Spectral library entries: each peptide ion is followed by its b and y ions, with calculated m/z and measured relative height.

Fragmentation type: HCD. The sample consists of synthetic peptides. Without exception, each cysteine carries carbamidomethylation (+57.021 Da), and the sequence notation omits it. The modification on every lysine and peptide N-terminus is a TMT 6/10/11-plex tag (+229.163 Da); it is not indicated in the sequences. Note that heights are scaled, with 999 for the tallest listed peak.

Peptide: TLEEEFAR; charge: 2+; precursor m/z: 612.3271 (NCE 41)
175.119	999	y1
246.156	130	y2
331.218	370	b1
393.224	400	y3
444.302	300	b2
522.267	320	y4
573.345	549	b3
651.310	310	y5
702.387	729	b4
780.352	130	y6
831.430	879	b5
893.436	180	y7
978.498	140	b6

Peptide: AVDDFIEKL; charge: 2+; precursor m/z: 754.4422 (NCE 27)
301.207	390	b1
400.276	320	b2
489.360	529	y2
515.303	999	b3
618.402	250	y3
630.330	989	b4
688.895	929	b8++
731.486	190	y4
777.398	130	b5
878.555	739	y5
890.482	140	b6
993.582	689	y6
1019.525	250	b7
1108.609	230	y7
1207.677	230	y8

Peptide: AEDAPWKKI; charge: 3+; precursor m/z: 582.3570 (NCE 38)
301.207	120	b1
423.812	60	y3++
430.250	110	b2
489.360	140	y2
516.852	20	y4++
545.277	849	b3
565.379	320	y5++
600.897	999	y6++
616.314	210	b4
628.856	70	b7++
658.411	100	y7++
713.367	20	b5
722.932	90	y8++
846.618	30	y3
899.446	30	b6
1129.750	40	y5

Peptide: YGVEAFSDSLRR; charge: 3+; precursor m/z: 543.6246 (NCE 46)
175.119	999	y1
222.656	20	y3++
266.172	410	y4++
323.685	40	y5++
331.220	30	y2
367.201	40	y6++
393.234	260	b1
440.735	40	y7++
444.304	20	y3
450.255	859	b2
476.254	70	y8++
531.336	90	y4
540.775	20	y9++
549.323	719	b3
618.820	30	y11++
646.363	20	y5
678.366	869	b4
727.878	10	b11++
733.395	40	y6
749.403	240	b5
880.464	10	y7
896.472	20	b6
951.501	10	y8
1080.543	40	y9
1098.531	50	b8

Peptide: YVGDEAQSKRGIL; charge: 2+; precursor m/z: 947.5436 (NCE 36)
393.234	999	b1
458.309	70	y4
492.302	350	b2
549.323	80	b3
551.351	120	y8++
615.872	589	y9++
664.350	699	b4
751.430	90	y12++
793.393	170	b5
796.943	120	b10++
825.454	90	b11++
864.430	70	b6
881.996	160	b12++
902.598	120	y6
992.489	100	b7
1101.694	270	y8
1230.737	509	y9
1345.764	100	y10
1402.785	310	y11
1501.854	310	y12

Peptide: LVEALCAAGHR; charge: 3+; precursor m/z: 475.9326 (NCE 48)
156.593	30	y2++
175.119	579	y1
185.103	20	y3++
220.622	10	y4++
312.178	50	y2
343.254	799	b1
369.199	140	y3
440.236	180	y4
442.323	460	b2
511.274	180	y5
571.365	999	b3
642.402	350	b4
671.304	120	y6
755.486	20	b5

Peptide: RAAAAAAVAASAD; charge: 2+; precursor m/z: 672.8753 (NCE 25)
134.045	40	y1
205.082	110	y2
292.114	100	y3
363.151	60	y4
406.751	60	b7++
434.188	60	y5
456.285	310	b8++
491.803	669	b9++
527.322	999	b10++
570.838	879	b11++
606.357	500	b12++
812.494	100	b7
911.562	190	b8
982.600	150	b9
1053.637	150	b10

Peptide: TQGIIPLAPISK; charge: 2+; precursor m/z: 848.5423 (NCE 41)
331.218	250	b1
376.276	260	y1
459.276	240	b2
463.308	450	y2
516.298	899	b3
576.392	60	y3
629.382	999	b4
673.445	749	y4
742.466	529	b5
744.482	220	y5
839.519	40	b6
857.566	40	y6
952.603	80	b7
954.619	300	y7
1023.640	60	b8
1067.703	40	y8

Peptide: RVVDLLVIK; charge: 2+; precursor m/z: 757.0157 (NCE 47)
350.221	210	b4++
376.276	689	y1
386.271	639	b1
406.763	50	b5++
463.305	40	b6++
485.340	120	b2
489.360	340	y2
584.408	170	b3
588.428	160	y3
699.435	999	b4
701.512	80	y4
812.519	130	b5
814.596	80	y5
925.603	120	b6
929.623	20	y6
1024.672	80	b7
1127.760	10	y8
1137.756	20	b8

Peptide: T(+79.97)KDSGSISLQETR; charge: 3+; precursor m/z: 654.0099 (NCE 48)
175.119	709	y1
276.167	999	y2
405.209	80	y3
411.184	30	b1
442.238	50	b3++
514.265	30	b5++
533.268	110	y4
557.781	30	b6++
646.352	140	y5
733.384	180	y6
775.423	20	y12++
846.468	70	y7
933.500	40	y8
990.521	70	y9
1077.553	260	y10
1192.580	60	y11

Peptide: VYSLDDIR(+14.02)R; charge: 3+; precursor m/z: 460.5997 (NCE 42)
175.119	609	y1
229.664	999	y3++
287.177	210	y4++
329.239	480	b1
344.690	10	y5++
345.236	20	y2
444.749	20	y7++
458.320	40	y3
492.302	310	b2
526.280	90	y8++
573.347	20	y4
579.334	280	b3
603.340	10	b8++
688.374	10	y5
692.418	20	b4
807.445	70	b5
922.472	90	b6

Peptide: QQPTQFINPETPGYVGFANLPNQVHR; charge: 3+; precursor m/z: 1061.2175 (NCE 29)
120.081	210	Imm-F
175.119	170	y1
312.178	140	y2
358.229	110	b1
375.704	30	y6++
411.246	60	y3
486.287	500	b2
524.786	10	y9++
539.305	40	y4
583.340	10	b3
626.831	30	y11++
653.348	30	y5
676.365	20	y12++
684.388	140	b4
750.401	689	y6
757.897	30	y13++
786.408	30	y14++
812.446	609	b5
834.934	150	y15++
863.485	130	y7
885.458	50	y16++
959.515	629	b6
977.528	220	y8
1048.565	220	y9
1072.599	589	b7
1186.642	999	b8
1195.633	110	y10
1252.655	559	y11
1351.723	240	y12
1412.737	140	b10
1513.785	190	b11
1514.786	330	y13
1571.808	80	y14
1668.860	420	y15
1769.908	50	y16
1996.004	20	y18

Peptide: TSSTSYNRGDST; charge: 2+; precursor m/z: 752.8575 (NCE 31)
207.098	10	y2
331.218	90	b1
418.250	30	b2
505.282	50	b3
535.247	10	y5
563.788	140	b8++
592.299	30	b9++
606.330	60	b4
649.812	999	b10++
812.353	20	y7
856.425	100	b6
899.385	50	y8
970.468	80	b7
1000.433	40	y9
1087.465	80	y10
1174.497	180	y11